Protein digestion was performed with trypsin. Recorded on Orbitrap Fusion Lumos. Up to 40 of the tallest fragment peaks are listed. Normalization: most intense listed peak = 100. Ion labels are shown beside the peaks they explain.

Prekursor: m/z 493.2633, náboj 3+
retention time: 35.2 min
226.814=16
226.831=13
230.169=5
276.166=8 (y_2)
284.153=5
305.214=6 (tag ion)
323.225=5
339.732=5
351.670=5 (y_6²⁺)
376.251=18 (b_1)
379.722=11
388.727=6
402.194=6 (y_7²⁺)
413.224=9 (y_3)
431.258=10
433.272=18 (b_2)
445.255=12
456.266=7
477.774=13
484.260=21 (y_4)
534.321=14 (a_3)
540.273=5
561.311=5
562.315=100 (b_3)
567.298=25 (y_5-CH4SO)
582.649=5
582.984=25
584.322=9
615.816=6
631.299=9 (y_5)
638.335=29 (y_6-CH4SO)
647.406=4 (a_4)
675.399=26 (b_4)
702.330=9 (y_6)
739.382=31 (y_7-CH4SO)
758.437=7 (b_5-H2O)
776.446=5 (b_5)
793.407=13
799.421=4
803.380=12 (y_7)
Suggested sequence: [+304.2071]-AGEITAM[+15.9949]AHTR
Probability correct: 0.99
Elemental formula: C55[13C]7H105N17[15N]2O20S
Calculated monoisotopic mass: 1476.7680 Da
Share of listed intensity explained: 67%
Bonds covered: 9 of 10
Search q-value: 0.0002
Precursor neutral mass: 1476.768 Da
Order not shown by the fragments: T10-R11